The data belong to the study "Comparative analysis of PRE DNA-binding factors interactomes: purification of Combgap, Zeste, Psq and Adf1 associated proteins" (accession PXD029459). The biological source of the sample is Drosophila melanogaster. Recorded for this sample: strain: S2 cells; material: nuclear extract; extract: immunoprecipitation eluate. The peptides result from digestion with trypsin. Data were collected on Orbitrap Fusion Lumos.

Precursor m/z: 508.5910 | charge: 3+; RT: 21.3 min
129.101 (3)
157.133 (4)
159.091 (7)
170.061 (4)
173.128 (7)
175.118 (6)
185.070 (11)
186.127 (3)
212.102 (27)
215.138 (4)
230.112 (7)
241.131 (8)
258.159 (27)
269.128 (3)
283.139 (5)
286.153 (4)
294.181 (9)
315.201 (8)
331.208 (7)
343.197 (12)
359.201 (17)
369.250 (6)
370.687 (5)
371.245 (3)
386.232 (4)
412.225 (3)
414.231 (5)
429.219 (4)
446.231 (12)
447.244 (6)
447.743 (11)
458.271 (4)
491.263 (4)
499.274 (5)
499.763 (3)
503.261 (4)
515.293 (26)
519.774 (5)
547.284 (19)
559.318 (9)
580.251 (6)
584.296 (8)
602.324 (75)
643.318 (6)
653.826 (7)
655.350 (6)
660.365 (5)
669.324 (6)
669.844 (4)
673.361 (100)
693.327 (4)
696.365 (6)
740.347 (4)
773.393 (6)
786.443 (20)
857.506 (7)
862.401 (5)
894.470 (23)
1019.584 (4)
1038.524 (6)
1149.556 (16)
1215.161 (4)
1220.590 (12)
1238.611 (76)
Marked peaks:
  175.118 y1 +R
  371.245 y3 +PV
  186.127 y3++
  559.318 y5 +ST
  696.365 y6 +H
  894.470 y8 +PT
  447.743 y8++
  491.263 y9++ +S
  1038.524 y10 +G
  519.774 y10++
  584.296 y11++ +E
  1238.611 y12 +A
  286.153 b2 +WV
  1149.556 y11-H2O
  1220.590 y12-H2O
  258.159 a2
  159.091 immonium W
Putative peptide: WVAEGSPTHSTPVR
Match probability: 98%
Other possibilities: none close
Modifications: none | Molecular formula: C67H102N20O21 | Calculated monoisotopic mass: 1522.7528 Da | Bond coverage: 9 of 13 | Precursor neutral mass: 1522.751 Da | Stretches of unproven order: W1-V2, P7-T8, S10-T11, P12-V13